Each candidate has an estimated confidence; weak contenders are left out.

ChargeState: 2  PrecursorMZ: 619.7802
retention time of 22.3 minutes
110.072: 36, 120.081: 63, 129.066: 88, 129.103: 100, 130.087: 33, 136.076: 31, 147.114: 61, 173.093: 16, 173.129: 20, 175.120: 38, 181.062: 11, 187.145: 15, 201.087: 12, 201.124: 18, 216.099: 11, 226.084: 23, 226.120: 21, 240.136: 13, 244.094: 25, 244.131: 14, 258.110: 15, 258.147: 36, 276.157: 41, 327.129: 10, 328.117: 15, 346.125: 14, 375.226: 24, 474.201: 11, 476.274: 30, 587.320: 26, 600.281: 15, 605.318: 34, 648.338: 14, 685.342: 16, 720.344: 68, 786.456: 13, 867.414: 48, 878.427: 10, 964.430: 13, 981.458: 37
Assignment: GAENFDETVEK - high
PTMs: none
Elemental formula: C52H79N13O22
Error: -0.3 ppm
Intensity explained: 74%
Backbone bonds with an ion: 9 of 10
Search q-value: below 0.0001
Observed mass: 1237.546 Da
Peak identities: 120.081 = imm. F, 129.066 = b(2), 129.103 = y(1)-H2O, 130.087 = y(1)-NH3, 147.114 = y(1), 173.093 = AE-CO internal, 173.129 = TV-CO internal, 201.087 = AE internal, 201.124 = TV internal, 216.099 = EN-CO internal, 226.084 = EN-H2O internal, 244.094 = EN internal, 258.110 = b(3), 258.147 = y(2)-H2O, 276.157 = y(2), 328.117 = DET-H2O internal, 346.125 = DET internal, 375.226 = y(3), 476.274 = y(4), 605.318 = y(5), 720.344 = y(6), 867.414 = y(7), 964.430 = y(8)-NH3, 981.458 = y(8)

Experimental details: Protein cleavage by trypsin. The fragments were produced by HCD.